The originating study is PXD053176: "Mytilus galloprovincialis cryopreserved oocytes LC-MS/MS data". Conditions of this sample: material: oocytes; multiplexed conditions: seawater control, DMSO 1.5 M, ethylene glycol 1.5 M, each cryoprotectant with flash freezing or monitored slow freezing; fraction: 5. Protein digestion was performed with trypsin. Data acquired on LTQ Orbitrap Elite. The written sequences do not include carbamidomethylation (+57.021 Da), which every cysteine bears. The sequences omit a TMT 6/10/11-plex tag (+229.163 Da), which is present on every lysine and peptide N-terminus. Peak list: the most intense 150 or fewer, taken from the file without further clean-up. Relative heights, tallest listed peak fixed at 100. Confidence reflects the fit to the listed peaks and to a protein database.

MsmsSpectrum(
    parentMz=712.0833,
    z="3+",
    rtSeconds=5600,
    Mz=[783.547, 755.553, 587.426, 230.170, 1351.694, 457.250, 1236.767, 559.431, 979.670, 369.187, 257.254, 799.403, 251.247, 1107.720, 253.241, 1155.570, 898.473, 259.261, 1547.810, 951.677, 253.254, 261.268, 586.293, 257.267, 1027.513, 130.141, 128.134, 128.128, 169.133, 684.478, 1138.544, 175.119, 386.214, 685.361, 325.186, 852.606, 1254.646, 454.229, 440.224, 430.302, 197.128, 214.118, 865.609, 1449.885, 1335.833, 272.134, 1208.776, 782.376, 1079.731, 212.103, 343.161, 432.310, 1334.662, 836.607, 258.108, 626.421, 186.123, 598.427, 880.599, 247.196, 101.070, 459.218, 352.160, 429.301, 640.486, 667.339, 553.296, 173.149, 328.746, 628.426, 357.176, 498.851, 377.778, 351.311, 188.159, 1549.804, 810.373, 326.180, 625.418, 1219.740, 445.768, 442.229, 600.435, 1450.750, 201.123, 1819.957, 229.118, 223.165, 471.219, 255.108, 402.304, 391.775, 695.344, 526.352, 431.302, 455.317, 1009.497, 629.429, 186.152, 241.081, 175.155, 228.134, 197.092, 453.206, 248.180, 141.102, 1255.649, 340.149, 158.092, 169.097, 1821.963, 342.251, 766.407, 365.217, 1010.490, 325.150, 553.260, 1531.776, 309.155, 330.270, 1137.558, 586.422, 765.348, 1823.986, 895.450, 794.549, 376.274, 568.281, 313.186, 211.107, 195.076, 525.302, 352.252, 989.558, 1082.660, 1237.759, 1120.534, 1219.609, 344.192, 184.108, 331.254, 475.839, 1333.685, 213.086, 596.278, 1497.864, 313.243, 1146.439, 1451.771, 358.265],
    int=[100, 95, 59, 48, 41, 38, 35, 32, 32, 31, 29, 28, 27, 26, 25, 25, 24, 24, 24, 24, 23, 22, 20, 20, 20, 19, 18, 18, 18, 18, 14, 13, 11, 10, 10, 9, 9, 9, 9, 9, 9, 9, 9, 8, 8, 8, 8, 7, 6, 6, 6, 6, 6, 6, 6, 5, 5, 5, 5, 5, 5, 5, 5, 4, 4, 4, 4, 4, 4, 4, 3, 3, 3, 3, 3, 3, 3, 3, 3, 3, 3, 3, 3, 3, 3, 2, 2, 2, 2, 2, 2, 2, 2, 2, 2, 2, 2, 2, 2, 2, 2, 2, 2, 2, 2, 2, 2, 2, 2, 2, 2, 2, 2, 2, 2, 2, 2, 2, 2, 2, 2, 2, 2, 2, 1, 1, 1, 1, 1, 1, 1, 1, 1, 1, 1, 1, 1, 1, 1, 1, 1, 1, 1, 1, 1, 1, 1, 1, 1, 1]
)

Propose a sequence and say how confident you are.
1. KPVPVQEVNVEAPNR (0.99)

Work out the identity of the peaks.
b(3)+ (783.547), a(3)+ (755.553), b(1)+ (587.426), tag ion (230.170), y(12)+ (1351.694), y(4)+ (457.250), b(7)+ (1236.767), a(1)+ (559.431), b(5)+ (979.670), y(3)-NH3+ (369.187), y(7)+ (799.403), b(6)+ (1107.720), y(10)+ (1155.570), y(8)+ (898.473), y(14)+ (1547.810), a(5)+ (951.677), y(5)+ (586.293), y(9)+ (1027.513), tag reporter (130.141), tag reporter (128.134), tag reporter (128.128), internal PV-CO (169.133), b(2)+ (684.478), y(10)-NH3+ (1138.544), y(1)+ (175.119), y(3)+ (386.214), y(6)+ (685.361), internal PVQ (325.186), a(4)+ (852.606), y(11)+ (1254.646), internal PVQE (454.229), y(4)-NH3+ (440.224), internal PV (197.128), internal VN (214.118), b(9)+ (1449.885), b(8)+ (1335.833), y(2)-NH3+ (272.134), a(7)+ (1208.776), y(7)-NH3+ (782.376), a(6)+ (1079.731), internal PN (212.103), internal EVN (343.161), y(12)-NH3+ (1334.662), internal QE (258.108), internal VN-CO (186.123), b(4)+ (880.599), Q immonium (101.070), y(12)-H2O++ (667.339), internal PVQEV (553.296), internal VQE (357.176), b(7)-NH3+ (1219.740), internal EVNV (442.229), y(13)+ (1450.750), internal EV-CO (201.123), internal EV (229.118), internal QEVN (471.219), y(9)-H2O+ (1009.497), internal VQ (228.134), internal AP-CO (141.102), y(11)+ iso1 (1255.649), y(1)-NH3+ (158.092), internal AP (169.097), internal EVN-H2O (325.150), y(10)-H2O+ (1137.558), y(5)-H2O+ (568.281), internal VNV (313.186), internal EV-H2O (211.107), internal PN-CO (184.108), y(12)-H2O+ (1333.685)